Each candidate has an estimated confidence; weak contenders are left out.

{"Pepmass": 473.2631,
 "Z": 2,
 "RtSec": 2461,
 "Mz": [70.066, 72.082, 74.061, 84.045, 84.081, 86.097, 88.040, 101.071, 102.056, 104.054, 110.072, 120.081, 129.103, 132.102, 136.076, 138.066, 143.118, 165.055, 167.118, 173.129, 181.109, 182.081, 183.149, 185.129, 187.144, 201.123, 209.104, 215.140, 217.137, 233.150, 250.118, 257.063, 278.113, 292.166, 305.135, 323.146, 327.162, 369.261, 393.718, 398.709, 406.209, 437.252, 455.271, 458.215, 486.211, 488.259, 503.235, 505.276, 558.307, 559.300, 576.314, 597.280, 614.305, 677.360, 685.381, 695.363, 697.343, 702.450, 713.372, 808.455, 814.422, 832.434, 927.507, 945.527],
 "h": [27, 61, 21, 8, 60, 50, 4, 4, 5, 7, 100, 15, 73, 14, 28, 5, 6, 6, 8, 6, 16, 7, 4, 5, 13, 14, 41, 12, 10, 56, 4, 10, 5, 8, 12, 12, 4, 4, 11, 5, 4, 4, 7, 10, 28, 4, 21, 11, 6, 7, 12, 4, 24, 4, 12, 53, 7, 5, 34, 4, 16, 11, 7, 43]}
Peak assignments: y1 at 132.102, y2 at 233.150, y7 at 808.455, b2 at 209.104, b3 at 323.146, b4 at 486.211, b5 at 614.305, b6 at 713.372, b7 at 814.422, y2-H2O at 215.140, b3-H2O at 305.135, b5-NH3 at 597.280, b6-H2O at 695.363, b7-H2O^2+ at 398.709, a2 at 181.109, a4 at 458.215, a6 at 685.381, int. VT-CO at 173.129, int. VT at 201.123, int. NY-CO at 250.118, int. NY at 278.113, int. YK at 292.166, int. NYK at 406.209, int. NYKV at 505.276, immonium V at 72.082, immonium T at 74.061, immonium K-NH3 at 84.081, immonium L/I at 86.097, immonium H at 110.072, immonium Y at 136.076
Likeliest peptide: HANYKVTL
Probability correct: 0.99
Formula: C43H68N12O12
Calculated monoisotopic mass: 944.5080 Da
Backbone bonds with an ion: 7 of 7
Species: Homo sapiens
Measured neutral mass: 944.512 Da
Order not fixed by the main ion series: none

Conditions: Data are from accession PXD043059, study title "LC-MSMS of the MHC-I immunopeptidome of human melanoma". Derived from Homo sapiens. Sample conditions: extract: MHC class I immunoprecipitated peptides. Protease: none. Acquisition instrument: orbitrap.